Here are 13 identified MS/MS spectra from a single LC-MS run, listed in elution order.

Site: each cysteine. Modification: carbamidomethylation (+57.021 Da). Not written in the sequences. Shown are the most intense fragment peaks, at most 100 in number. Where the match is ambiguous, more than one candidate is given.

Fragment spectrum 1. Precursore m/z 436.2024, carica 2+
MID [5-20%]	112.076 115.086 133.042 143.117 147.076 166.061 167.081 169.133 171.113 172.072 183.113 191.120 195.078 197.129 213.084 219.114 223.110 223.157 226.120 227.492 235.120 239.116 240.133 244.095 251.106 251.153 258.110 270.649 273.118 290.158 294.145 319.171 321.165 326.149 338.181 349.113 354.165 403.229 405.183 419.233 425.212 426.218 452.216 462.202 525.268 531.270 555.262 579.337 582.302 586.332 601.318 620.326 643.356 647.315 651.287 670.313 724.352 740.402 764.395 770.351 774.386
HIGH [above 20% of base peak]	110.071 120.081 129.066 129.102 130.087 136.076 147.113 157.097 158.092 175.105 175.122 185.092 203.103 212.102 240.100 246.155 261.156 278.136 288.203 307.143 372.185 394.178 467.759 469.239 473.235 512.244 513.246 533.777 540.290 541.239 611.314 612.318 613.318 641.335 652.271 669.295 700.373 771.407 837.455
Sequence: TTQFSCK
Certainty: confident
Fragment assignments:
| m/z | ion |
|---|---|
| 120.081 | imm F |
| 129.102 | y1-H2O |
| 130.087 | y1-NH3 |
| 133.042 | imm C(cam) |
| 147.113 | y1 |
| 175.105 | a2 |
| 185.092 | b2-H2O |
| 203.103 | b2 |
| 307.143 | y2 |
| 326.149 | y5-H2O++ |
| 394.178 | y3 |
| 541.239 | y4 |
| 651.287 | y5-H2O |
| 652.271 | y5-NH3 |
| 669.295 | y5 |
| 770.351 | y6 |
Probable second peptide in the scan: KQDPPVTHDLR [z=3] - y2 288.203, b3 372.185, y3 403.229, b4 469.239, y4 540.290, y5 641.335, y6 740.402, y7 837.455

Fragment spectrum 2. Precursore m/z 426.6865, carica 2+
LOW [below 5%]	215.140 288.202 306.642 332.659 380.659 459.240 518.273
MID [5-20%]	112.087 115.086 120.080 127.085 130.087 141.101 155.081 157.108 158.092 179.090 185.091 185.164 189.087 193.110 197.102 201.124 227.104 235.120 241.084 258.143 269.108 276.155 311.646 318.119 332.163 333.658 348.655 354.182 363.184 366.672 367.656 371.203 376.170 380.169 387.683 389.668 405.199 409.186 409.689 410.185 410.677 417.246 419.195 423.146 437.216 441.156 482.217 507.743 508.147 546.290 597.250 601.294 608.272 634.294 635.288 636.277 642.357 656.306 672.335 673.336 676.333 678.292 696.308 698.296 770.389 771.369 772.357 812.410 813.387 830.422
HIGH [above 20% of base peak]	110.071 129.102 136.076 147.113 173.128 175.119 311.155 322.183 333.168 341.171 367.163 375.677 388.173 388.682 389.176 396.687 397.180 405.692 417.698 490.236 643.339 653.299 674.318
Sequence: GPNM[+15.9949]DFR
Certainty: probable
Fragment assignments:
| m/z | ion |
|---|---|
| 112.087 | imm R-NH3 |
| 120.080 | imm F |
| 127.085 | a2 |
| 155.081 | b2 |
| 157.108 | y1-H2O |
| 158.092 | y1-NH3 |
| 175.119 | y1 |
| 322.183 | y2 |
| 389.176 | y6-H2O++ |
| 389.668 | y6-NH3++ |
| 437.216 | y3 |
| 634.294 | y5-CH4SO |
| 698.296 | y5 |

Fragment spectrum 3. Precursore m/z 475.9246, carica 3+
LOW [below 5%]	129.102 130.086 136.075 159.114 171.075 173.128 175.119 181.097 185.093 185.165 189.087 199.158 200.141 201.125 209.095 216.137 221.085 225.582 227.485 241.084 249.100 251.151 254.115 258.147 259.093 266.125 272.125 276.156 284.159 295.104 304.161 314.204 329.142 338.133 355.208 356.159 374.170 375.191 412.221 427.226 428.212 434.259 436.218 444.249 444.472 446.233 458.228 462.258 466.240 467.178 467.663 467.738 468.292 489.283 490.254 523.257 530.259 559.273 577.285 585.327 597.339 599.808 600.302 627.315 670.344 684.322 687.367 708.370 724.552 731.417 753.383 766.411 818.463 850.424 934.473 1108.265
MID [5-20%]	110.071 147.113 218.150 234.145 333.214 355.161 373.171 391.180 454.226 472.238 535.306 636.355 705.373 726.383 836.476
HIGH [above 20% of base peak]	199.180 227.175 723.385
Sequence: ILHQHLGPPEER
Certainty: confident
Fragment assignments:
| m/z | ion |
|---|---|
| 110.071 | imm H |
| 175.119 | y1 |
| 199.180 | a2 |
| 227.175 | b2 |
| 304.161 | y2 |
| 467.738 | y8++ |
| 523.257 | y9-NH3++ |
| 530.259 | y4 |
| 600.302 | y10++ |
| 627.315 | y5 |
| 684.322 | y6 |
| 934.473 | y8 |
Probable second peptide in the scan: IISTTTVSK [z=2] - y1 147.113, y2 234.145, b3 314.204, y3 333.214, y4 434.259, y5 535.306, y6 636.355, y7 723.385, y8 836.476

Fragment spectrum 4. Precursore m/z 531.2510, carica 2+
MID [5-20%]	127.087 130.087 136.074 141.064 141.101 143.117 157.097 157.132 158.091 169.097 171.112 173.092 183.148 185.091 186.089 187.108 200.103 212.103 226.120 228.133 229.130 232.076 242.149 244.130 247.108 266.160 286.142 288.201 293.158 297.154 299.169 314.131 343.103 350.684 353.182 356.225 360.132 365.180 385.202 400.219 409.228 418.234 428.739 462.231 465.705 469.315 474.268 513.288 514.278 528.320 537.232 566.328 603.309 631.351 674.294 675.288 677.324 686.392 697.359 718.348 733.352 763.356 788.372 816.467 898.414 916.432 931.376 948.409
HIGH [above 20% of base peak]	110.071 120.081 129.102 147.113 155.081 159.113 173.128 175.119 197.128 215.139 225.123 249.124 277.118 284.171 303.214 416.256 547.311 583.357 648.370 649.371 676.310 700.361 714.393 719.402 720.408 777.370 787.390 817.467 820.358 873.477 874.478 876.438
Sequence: IQGDWTGER
Certainty: probable
Fragment assignments:
| m/z | ion |
|---|---|
| 158.091 | y1-NH3 |
| 175.119 | y1 |
| 225.123 | b2-NH3 |
| 242.149 | b2 |
| 299.169 | b3 |
| 462.231 | y4 |
| 465.705 | y8-H2O++ |
| 820.358 | y7 |
| 931.376 | y8-NH3 |
| 948.409 | y8 |
Probable second peptide in the scan: SVGPATSLTAR [z=2] - b2 187.108, b3 244.130, y6 648.370, y7 719.402, y9 873.477

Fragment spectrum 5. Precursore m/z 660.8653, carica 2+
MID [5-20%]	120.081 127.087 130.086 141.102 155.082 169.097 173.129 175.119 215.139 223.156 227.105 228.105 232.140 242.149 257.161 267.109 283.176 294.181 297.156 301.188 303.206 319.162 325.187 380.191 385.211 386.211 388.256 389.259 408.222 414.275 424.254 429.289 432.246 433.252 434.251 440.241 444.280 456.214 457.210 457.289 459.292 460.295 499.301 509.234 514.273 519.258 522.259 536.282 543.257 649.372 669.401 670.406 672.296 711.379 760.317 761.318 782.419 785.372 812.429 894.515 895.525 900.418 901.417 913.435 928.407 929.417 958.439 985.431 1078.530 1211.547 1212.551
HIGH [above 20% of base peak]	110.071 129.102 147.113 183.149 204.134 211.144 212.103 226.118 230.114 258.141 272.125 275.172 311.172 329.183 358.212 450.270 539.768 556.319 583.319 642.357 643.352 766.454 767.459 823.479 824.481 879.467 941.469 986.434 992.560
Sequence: GATVLPAGAPGAGPGK
Certainty: confident
Fragment assignments:
| m/z | ion |
|---|---|
| 129.102 | y1-H2O |
| 130.086 | y1-NH3 |
| 147.113 | y1 |
| 204.134 | y2 |
| 212.103 | b3-H2O |
| 226.118 | int. PAG |
| 230.114 | b3 |
| 283.176 | y3-H2O |
| 297.156 | int. PAGA |
| 301.188 | y3 |
| 311.172 | b4-H2O |
| 329.183 | b4 |
| 358.212 | y4 |
| 380.191 | int. PGAGP |
| 424.254 | b5-H2O |
| 440.241 | y11++ |
| 583.319 | y7 |
| 649.372 | b8-H2O |
| 711.379 | y9 |
| 782.419 | y10 |
| 879.467 | y11 |
| 992.560 | y12 |
Probable second peptide in the scan: SGDRGETGPAGPAGPIGPVGAR [z=3] - y1 175.119, y5 499.301, y6 556.319, y7 669.401, y8 766.454, y9 823.479, y10 894.515, b11 985.431

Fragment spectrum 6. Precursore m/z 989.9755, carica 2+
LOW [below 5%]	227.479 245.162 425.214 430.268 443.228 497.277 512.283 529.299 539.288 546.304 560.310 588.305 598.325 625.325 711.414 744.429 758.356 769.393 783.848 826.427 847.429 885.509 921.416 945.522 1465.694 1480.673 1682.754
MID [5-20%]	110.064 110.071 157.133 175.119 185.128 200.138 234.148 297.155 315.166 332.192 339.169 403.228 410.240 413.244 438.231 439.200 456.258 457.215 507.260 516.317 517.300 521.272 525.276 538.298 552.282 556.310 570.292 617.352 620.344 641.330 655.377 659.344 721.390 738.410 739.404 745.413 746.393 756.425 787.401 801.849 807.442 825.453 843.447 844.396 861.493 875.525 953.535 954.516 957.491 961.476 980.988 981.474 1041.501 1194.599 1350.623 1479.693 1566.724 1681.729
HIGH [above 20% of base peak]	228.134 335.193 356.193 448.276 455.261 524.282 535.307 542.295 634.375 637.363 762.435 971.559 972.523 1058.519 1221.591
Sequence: ALLDSEEYPNTEAQKDR
Certainty: confident
Fragment assignments:
| m/z | ion |
|---|---|
| 157.133 | a2 |
| 175.119 | y1 |
| 185.128 | b2 |
| 413.244 | b4 |
| 546.304 | y4 |
| 746.393 | y6 |
| 758.356 | b7 |
| 783.848 | y13++ |
| 847.429 | y7 |
| 921.416 | b8 |
| 961.476 | y8 |
| 981.474 | p-NH3++ |
| 1041.501 | y9-NH3 |
| 1058.519 | y9 |
| 1221.591 | y10 |
| 1350.623 | y11 |
| 1479.693 | y12 |
| 1566.724 | y13 |
| 1681.729 | y14 |

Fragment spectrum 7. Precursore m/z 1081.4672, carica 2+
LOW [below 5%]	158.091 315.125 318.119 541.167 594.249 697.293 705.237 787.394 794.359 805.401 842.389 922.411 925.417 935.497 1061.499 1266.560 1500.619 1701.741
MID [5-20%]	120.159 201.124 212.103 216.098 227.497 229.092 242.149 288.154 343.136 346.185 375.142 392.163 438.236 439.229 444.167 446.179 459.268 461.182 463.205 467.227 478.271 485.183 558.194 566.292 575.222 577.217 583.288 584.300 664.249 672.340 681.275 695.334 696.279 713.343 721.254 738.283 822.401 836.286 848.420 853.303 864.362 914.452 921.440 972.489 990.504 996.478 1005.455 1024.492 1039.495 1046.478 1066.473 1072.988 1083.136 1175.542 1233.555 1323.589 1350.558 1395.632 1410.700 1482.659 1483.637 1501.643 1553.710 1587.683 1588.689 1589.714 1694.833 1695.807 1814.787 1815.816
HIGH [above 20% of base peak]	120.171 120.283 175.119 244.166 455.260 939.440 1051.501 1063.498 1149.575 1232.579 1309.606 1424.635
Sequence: MTNNNYDCPLPEEEPNPK
Certainty: confident
Fragment assignments:
| m/z | ion |
|---|---|
| 244.166 | y2 |
| 343.136 | int. NNN |
| 438.236 | y4-NH3 |
| 455.260 | y4 |
| 461.182 | b4 |
| 485.183 | int. PEEE |
| 558.194 | b5-NH3 |
| 566.292 | y5-H2O |
| 575.222 | b5 |
| 584.300 | y5 |
| 695.334 | y6-H2O |
| 696.279 | int. PEEEPN |
| 713.343 | y6 |
| 721.254 | b6-NH3 |
| 738.283 | b6 |
| 794.359 | y13++ |
| 836.286 | b7-NH3 |
| 842.389 | y7 |
| 853.303 | b7 |
| 921.440 | y8-H2O |
| 922.411 | y8-NH3 |
| 939.440 | y8 |
| 1149.575 | y10 |
| 1309.606 | y11 |
| 1424.635 | y12 |
| 1587.683 | y13 |
| 1588.689 | y13 isotope |
| 1701.741 | y14 |

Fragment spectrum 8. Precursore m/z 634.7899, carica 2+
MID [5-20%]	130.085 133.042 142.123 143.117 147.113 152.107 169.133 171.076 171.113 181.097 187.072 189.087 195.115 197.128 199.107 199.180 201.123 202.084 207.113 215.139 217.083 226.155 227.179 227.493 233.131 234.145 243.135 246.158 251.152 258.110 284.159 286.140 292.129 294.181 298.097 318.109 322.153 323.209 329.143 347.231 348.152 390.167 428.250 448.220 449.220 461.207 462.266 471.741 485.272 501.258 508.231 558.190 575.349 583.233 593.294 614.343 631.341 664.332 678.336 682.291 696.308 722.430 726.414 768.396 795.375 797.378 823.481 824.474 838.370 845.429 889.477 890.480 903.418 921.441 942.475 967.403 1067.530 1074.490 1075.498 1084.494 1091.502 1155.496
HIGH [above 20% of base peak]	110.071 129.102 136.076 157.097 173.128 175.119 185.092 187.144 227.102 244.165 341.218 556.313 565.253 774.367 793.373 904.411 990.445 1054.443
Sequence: LTSECLGWM[+15.9949]R
Certainty: probable
Fragment assignments:
| m/z | ion |
|---|---|
| 133.042 | imm C(cam) |
| 175.119 | y1 |
| 187.144 | a2 |
| 197.128 | b2-H2O |
| 215.139 | b2 |
| 284.159 | b3-H2O |
| 322.153 | y2 |
| 501.258 | y4-CH4SO |
| 508.231 | y3 |
| 565.253 | y4 |
| 614.343 | y5-CH4SO |
| 678.336 | y5 |
| 774.367 | y6-CH4SO |
| 838.370 | y6 |
| 903.418 | y7-CH4SO |
| 967.403 | y7 |
| 990.445 | y8-CH4SO |
| 1054.443 | y8 |
| 1155.496 | y9 |

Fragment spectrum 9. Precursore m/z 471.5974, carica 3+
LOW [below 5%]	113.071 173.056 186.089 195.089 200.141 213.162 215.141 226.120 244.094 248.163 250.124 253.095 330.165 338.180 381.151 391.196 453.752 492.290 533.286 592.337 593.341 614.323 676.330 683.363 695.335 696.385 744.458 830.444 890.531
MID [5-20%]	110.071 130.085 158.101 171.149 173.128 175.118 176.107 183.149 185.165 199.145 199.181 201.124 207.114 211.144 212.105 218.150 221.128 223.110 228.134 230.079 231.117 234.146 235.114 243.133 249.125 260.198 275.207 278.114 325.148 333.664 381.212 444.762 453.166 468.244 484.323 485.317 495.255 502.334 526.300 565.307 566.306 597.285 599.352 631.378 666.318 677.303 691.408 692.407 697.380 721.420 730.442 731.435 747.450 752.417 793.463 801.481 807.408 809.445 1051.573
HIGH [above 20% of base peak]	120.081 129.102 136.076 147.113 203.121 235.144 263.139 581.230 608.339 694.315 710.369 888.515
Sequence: YVVYSGLENIKK
Certainty: confident
Fragment assignments:
| m/z | ion |
|---|---|
| 129.102 | y1-H2O |
| 130.085 | y1-NH3 |
| 136.076 | imm Y |
| 147.113 | y1 |
| 235.144 | a2 |
| 263.139 | b2 |
| 275.207 | y2 |
| 444.762 | y8++ |
| 484.323 | y4-H2O |
| 502.334 | y4 |
| 631.378 | y5 |
| 744.458 | y6 |
| 801.481 | y7 |
| 888.515 | y8 |
| 1051.573 | y9 |
Probable second peptide in the scan: AEHDQLLLNYAK [z=3] - y2 218.150, y3 381.212, y4 495.255, b5 581.230, y5 608.339, b6 694.315, y6 721.420

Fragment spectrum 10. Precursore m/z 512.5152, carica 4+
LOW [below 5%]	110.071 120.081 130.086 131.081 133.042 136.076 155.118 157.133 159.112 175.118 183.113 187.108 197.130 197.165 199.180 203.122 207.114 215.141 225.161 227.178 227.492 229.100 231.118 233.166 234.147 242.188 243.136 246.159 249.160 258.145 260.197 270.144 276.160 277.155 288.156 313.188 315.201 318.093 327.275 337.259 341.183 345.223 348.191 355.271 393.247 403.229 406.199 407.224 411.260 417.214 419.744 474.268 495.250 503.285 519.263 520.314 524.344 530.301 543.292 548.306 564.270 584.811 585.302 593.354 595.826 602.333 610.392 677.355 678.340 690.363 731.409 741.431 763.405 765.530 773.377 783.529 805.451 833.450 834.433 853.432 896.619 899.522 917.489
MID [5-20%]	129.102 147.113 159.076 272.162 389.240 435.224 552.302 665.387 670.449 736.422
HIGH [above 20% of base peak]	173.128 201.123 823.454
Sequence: LIMVHHWPATVCQEVAR
Certainty: probable
Other possibilities: SLFNGVPDRAMEQVNELK (unlikely)
The fragments do not clearly separate these candidates.
Fragment assignments for the first candidate:
| m/z | ion |
|---|---|
| 110.071 | imm H |
| 175.118 | y1 |
| 199.180 | a2 |
| 227.178 | b2 |
| 246.159 | y2 |
| 345.223 | y3 |
| 474.268 | y4 |
| 543.292 | b9++ |
| 584.811 | b10-H2O++ |
| 585.302 | y5-NH3 |
| 602.333 | y5 |
| 731.409 | b6 |
| 917.489 | b7 |

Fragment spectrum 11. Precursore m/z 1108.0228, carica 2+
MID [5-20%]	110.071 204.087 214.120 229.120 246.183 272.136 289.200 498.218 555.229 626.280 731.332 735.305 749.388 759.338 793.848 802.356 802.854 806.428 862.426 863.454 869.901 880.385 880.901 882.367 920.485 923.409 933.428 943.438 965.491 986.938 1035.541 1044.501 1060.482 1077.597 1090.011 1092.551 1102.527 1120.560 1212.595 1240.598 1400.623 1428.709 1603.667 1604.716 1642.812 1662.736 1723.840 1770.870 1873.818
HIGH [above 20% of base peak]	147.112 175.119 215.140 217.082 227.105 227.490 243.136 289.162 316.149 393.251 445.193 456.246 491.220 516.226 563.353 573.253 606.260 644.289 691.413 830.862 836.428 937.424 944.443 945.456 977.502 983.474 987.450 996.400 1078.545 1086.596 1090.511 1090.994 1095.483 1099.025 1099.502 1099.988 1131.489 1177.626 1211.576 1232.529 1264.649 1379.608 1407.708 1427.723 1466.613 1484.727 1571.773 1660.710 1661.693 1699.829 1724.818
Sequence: TDVEAGASGYSVTGGGDQGIFVK
Certainty: confident
Fragment assignments:
| m/z | ion |
|---|---|
| 147.112 | y1 |
| 217.082 | b2 |
| 246.183 | y2 |
| 316.149 | b3 |
| 393.251 | y3 |
| 445.193 | b4 |
| 498.218 | b5-H2O |
| 516.226 | b5 |
| 563.353 | y5 |
| 573.253 | b6 |
| 626.280 | b7-H2O |
| 644.289 | b7 |
| 691.413 | y6 |
| 731.332 | b8 |
| 806.428 | y7 |
| 863.454 | y8 |
| 920.485 | y9 |
| 977.502 | y10 |
| 1078.545 | y11 |
| 1099.025 | p-H2O++ |
| 1099.502 | p-NH3++ |
| 1177.626 | y12 |
| 1264.649 | y13 |
| 1427.723 | y14 |
| 1484.727 | y15 |
| 1571.773 | y16 |
| 1642.812 | y17 |
| 1699.829 | y18 |
| 1770.870 | y19 |
Probable second peptide in the scan: EIVNVGHSFHVNFEDSDNR [z=2] - y1 175.119, b2 243.136, y2 289.162, b4 456.246, y4 491.220, b8 836.428, y8 996.400, b10 1120.560, y10 1232.529, y14 1660.710, y16 1873.818

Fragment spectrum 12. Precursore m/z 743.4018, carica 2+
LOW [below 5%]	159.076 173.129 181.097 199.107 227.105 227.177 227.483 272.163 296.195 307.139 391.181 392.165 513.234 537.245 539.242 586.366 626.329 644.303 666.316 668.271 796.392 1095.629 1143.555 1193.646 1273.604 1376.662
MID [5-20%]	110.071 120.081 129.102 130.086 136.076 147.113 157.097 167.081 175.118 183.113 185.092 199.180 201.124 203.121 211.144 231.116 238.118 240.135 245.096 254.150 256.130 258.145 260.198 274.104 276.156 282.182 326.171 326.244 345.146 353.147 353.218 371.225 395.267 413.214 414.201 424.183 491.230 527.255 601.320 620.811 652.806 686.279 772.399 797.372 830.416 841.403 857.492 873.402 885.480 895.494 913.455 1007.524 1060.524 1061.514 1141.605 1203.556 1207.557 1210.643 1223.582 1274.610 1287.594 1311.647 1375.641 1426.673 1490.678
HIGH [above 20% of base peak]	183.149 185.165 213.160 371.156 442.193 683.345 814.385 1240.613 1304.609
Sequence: RFPLEEIPLDEK
Certainty: probable
Fragment assignments:
| m/z | ion |
|---|---|
| 120.081 | imm F |
| 129.102 | y1-H2O |
| 130.086 | y1-NH3 |
| 147.113 | y1 |
| 258.145 | y2-H2O |
| 276.156 | y2 |
| 391.181 | y3 |
| 413.214 | y7-H2O++ |
| 601.320 | y5 |
| 626.329 | b5-NH3 |
| 772.399 | b6 |
| 857.492 | a7 |
| 885.480 | b7 |
| 1095.629 | b9 |
| 1210.643 | b10 |

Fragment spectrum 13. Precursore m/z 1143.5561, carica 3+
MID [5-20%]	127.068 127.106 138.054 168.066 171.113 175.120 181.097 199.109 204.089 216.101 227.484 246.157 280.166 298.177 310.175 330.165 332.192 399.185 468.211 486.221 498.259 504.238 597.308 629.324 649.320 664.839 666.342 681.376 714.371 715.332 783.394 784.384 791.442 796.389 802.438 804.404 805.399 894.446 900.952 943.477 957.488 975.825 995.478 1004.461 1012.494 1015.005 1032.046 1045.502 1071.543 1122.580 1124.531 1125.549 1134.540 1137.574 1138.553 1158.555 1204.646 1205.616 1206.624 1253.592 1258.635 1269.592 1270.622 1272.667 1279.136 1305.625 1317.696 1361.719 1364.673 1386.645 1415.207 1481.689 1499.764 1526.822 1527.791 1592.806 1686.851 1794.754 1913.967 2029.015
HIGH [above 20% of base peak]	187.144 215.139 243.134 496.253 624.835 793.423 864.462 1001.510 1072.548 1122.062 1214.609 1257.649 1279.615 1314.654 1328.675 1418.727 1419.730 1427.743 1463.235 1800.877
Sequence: IESSSPTVAEGQTLDLNCVVAGQAHAPVTWYK
Certainty: confident
Fragment assignments:
| m/z | ion |
|---|---|
| 171.113 | int. VA |
| 181.097 | int. PT-H2O |
| 199.109 | int. PT |
| 215.139 | a2 |
| 243.134 | b2 |
| 280.166 | int. PTV-H2O |
| 298.177 | int. PTV |
| 310.175 | y2 |
| 330.165 | b3 |
| 399.185 | b4-H2O |
| 486.221 | b5-H2O |
| 496.253 | y3 |
| 498.259 | int. PTVAE |
| 504.238 | b5 |
| 597.308 | y4 |
| 629.324 | y11++ |
| 664.839 | y12++ |
| 714.371 | y13++ |
| 783.394 | b8-H2O |
| 793.423 | y6 |
| 864.462 | y7 |
| 900.952 | y16++ |
| 957.488 | y17++ |
| 1001.510 | y8 |
| 1015.005 | y18++ |
| 1071.543 | y19++ |
| 1072.548 | y9 |
| 1122.062 | y20++ |
| 1137.574 | p-H2O+++ |
| 1205.616 | y22-H2O++ |
| 1214.609 | y22++ |
| 1257.649 | y11 |
| 1269.592 | b13-H2O |
| 1270.622 | y23-NH3++ |
| 1279.136 | y23++ |
| 1305.625 | y24-H2O++ |
| 1314.654 | y24++ |
| 1328.675 | y12 |
| 1427.743 | y13 |
| 1463.235 | y27++ |
| 1526.822 | y14 |
| 1686.851 | y15 |
| 1800.877 | y16 |
| 1913.967 | y17 |
| 2029.015 | y18 |

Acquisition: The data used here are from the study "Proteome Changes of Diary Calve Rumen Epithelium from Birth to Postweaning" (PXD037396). This sample is of Bos taurus origin. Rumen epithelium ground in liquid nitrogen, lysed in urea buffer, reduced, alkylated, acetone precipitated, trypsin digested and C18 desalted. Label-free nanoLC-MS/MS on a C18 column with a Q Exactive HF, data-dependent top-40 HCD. Recorded for this sample: strain: Holstein; material: rumen epithelium. The protease here was trypsin. The instrument in this experiment was Q Exactive HF; ions were fragmented by HCD.